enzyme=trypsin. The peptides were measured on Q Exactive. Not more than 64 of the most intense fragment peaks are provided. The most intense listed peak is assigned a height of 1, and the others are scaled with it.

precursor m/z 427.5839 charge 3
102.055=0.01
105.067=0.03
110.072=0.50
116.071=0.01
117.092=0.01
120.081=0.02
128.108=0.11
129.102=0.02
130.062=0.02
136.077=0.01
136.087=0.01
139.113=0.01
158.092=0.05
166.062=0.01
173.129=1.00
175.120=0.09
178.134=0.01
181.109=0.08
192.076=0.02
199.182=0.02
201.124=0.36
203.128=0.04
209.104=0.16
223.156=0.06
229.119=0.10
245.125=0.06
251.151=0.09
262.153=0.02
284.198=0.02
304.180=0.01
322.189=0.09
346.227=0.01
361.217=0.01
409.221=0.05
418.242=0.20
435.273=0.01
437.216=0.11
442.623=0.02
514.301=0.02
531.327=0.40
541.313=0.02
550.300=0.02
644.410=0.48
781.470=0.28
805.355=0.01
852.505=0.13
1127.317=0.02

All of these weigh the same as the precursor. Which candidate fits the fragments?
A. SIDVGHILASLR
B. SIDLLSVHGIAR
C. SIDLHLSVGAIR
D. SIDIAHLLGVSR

Candidate D. Count the b and y ions that match: 3 for A, 3 for B, 3 for C and 9 for D.

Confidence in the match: 0.99
Marked peaks:
ion	m/z
Imm-H	110.07
y1-NH3	158.09
a2	173.13
y1	175.12
AH-CO internal	181.11
b2	201.12
AH internal	209.10
HL-CO internal	223.16
ID internal	229.12
y2-NH3	245.13
HL internal	251.15
y2	262.15
LLG internal	284.20
IAH internal	322.19
y3	361.22
y4	418.24
IAHL internal	435.27
DIAH internal	437.22
y5-NH3	514.30
y5	531.33
y6	644.41
y7	781.47
y8	852.51